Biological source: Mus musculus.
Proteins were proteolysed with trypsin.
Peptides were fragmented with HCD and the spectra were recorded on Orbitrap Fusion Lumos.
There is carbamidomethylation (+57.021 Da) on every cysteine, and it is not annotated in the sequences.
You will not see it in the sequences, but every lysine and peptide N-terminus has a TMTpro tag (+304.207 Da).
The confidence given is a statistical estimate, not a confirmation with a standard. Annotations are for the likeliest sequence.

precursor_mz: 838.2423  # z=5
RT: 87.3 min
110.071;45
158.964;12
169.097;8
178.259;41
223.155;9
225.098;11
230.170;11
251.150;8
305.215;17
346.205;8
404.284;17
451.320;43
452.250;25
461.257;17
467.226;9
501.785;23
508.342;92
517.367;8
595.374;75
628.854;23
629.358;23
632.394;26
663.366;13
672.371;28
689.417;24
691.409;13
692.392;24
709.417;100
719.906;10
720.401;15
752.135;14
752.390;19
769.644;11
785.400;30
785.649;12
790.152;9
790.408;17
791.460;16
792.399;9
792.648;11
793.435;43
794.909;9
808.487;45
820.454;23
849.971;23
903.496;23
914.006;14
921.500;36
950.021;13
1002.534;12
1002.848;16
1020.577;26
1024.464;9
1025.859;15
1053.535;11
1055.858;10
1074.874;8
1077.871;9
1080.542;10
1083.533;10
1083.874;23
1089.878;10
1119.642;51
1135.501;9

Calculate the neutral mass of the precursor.
Taking the proton mass 1.00728 off the m/z and then multiplying by 5 gives 4186.175 Da.

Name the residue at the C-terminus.
K = lysine.

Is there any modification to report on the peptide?
None to report.

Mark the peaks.
y1 +K 451.320 | y2 +G 508.342 | y3 +S 595.374 | y4 +N 709.417 | y5 +V 808.487 | b1 +V 404.284 | b2 +L 517.367 | b3 +D 632.394 | b4 +G 689.417 | b5 +M 820.454 | b6 +T 921.500 | b7 +V 1020.577 | b8 +V 1119.642 | b9 2+ +H 628.854 | b10 2+ +S 672.371 | b12 2+ +IE 793.435 | b13 2+ +L 849.971 | b14 2+ +Q 914.006 | b26 3+ 1055.858 | y4-H2O 691.409 | y4-NH3 692.392 | y4-H2O 2+ 346.205 | y5-NH3 791.460 | b6-H2O 903.496 | b10-H2O 2+ 663.366 | b11-H2O 2+ 719.906 | int(HS) 225.098 | int(HSIE) 467.226 | H immonium 110.071 | cleaved tag 305.215 | b9 2+ isotope 629.358

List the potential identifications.
VLDGMTVVHSIELQATDGHDRPLTDCTIVNSGK, confident

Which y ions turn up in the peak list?
y1, y2, y3, y4 and y5.

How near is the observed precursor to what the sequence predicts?
The calculated m/z equals 838.2402; accordingly, the error equals +2.5 ppm.

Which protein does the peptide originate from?
Peptidyl-prolyl cis-trans isomerase C (Ppic, P30412), residues 166 to 198.